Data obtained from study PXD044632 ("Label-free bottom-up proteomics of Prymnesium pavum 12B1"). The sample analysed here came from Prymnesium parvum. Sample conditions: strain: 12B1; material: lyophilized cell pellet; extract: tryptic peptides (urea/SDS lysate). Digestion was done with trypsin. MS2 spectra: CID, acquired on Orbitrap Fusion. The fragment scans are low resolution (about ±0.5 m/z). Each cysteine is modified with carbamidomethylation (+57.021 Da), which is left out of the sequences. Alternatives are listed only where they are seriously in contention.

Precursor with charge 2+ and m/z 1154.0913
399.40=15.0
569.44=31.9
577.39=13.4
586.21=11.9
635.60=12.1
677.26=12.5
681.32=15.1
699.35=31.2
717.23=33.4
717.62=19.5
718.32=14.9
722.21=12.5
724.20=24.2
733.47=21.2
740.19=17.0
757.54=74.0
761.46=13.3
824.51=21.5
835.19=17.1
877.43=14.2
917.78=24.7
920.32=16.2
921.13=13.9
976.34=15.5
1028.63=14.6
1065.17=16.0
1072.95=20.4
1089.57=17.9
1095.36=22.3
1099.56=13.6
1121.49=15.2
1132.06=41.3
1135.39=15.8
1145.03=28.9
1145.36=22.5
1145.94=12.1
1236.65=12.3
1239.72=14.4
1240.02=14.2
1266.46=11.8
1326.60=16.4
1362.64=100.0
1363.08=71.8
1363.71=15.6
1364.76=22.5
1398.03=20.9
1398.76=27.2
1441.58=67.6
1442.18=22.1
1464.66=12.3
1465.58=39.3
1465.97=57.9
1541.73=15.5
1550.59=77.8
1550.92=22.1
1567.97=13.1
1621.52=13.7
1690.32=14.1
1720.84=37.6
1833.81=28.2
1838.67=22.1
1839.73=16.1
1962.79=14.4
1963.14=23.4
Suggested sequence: FSVYTEDGAIRPVDAVLETPK (confidence 0.90)
Modifications: none | Molecular formula: C104H163N25O34 | Calculated monoisotopic mass: 2306.1794 Da | Error: -4.9 ppm | Share of listed intensity explained: 30% | Protein match: Uncharacterized protein (AB1Y20_016722, A0AB34IBW7)
Peak annotations:
| m/z | ion |
|---|---|
| 569.44 | y5-H2O |
| 699.35 | a6 |
| 733.47 | y14++ |
| 757.54 | y7 |
| 824.51 | b7-H2O |
| 917.78 | b17++ |
| 1145.03 | precursor-H2O++ |
| 1239.72 | b11 |
| 1465.97 | y14 |
| 1550.59 | b14 |
| 1720.84 | b16 |
| 1833.81 | b17 |
| 1963.14 | b18 |